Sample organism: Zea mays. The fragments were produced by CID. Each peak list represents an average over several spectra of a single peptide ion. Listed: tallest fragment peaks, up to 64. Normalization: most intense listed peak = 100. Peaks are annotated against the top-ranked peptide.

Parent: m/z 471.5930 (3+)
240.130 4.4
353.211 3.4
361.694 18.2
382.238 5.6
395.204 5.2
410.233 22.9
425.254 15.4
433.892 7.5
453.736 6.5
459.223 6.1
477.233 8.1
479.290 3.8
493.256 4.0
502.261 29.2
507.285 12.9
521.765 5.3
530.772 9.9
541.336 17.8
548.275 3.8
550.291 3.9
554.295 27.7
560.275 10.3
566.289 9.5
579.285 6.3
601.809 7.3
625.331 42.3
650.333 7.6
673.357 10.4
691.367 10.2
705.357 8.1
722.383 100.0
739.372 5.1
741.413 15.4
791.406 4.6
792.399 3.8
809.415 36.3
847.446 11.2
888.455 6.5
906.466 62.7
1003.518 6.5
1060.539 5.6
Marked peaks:
ion	m/z
y3+ +HLR	425.254
y4+ +E	554.295
y5+ +A	625.331
y6+ +P	722.383
y6++	361.694
y7+ +S	809.415
y8+ +P	906.466
y8++	453.736
y9+ +P	1003.518
y9++	502.261
y10+ +G	1060.539
y10++	530.772
y11++ +A	566.289
y12++ +A	601.809
y13++ +P	650.333
y13+++	433.892
b4+	353.211
b5+ +G	410.233
b6+ +P	507.285
b8+ +PS	691.367
y6-NH3+	705.357
y7-H2O+	791.406
y8-H2O+	888.455
y9-H2O++	493.256
y10-H2O++	521.765
b8-H2O+	673.357
a5+	382.238
a6+	479.290
int(PAA)	240.130
int(PAEHL)	548.275
y7-H2O+ isotope	792.399
Sequences that fit:
1) LPAAGPPSPAEHLR (confidence 99%)
Formula: C63H101N19O18
Intensity explained: 85%
Cleavages seen: 11 of 13
Residues the ladder does not order: H12-R14